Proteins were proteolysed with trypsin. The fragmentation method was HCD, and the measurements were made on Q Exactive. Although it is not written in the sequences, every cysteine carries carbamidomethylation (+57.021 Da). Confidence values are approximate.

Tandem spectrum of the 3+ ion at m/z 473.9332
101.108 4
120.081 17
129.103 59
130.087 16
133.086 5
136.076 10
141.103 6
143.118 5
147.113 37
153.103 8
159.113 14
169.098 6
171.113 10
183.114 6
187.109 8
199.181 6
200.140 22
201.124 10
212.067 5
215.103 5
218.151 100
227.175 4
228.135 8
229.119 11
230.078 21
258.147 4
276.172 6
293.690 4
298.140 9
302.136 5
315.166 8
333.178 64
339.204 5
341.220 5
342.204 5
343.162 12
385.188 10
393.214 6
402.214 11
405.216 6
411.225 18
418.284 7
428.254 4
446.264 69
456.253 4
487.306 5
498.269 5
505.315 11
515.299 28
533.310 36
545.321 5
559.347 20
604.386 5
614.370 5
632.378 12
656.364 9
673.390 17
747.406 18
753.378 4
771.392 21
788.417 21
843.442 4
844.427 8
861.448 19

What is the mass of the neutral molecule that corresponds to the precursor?
1418.778 Da, calculated as (m/z − 1.00728) × 3.

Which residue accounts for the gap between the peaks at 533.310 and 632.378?
Gap of 99.068 observed, consistent with residue mass 99.068 for valine (V).

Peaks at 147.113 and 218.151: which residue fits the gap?
With a residue mass of 71.037, alanine (A) matches the gap of 71.038.

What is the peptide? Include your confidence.
KFGLSVDNLIDAK
Match confidence: 99%

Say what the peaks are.
101.11 a1; 120.08 F immonium; 129.10 y1-H2O; 130.09 y1-NH3; 143.12 internal GL-CO; 147.11 y1; 159.11 internal SV-CO; 169.10 internal SV-H2O; 171.11 internal GL; 187.11 internal SV; 199.18 internal LI-CO; 200.14 y2-H2O; 201.12 y2-NH3; 215.10 internal VD; 218.15 y2; 227.18 internal LI; 228.14 internal NL; 229.12 internal ID; 230.08 internal DN; 258.15 internal GLS; 276.17 b2; 302.14 internal SVD; 315.17 y3-H2O; 333.18 y3; 341.22 internal NLI; 342.20 internal LID; 343.16 internal DNL; 405.22 internal FGLS; 428.25 y4-H2O; 446.26 y4; 505.32 a5; 515.30 b5-H2O; 533.31 b5; 559.35 y5; 604.39 a6; 614.37 b6-H2O; 632.38 b6; 656.36 y6-NH3; 673.39 y6; 747.41 b7; 771.39 y7-NH3; 788.42 y7; 843.44 b8-H2O; 844.43 b8-NH3; 861.45 b8

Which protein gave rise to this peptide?
Berberine bridge enzyme-like 21 (At4g20840, Q9SVG3, Arabidopsis thaliana), residues 201 to 213; it is shared, with other genes numbering 2.

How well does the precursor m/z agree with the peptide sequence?
Theoretical m/z = 473.9329, thus error = +0.6 ppm.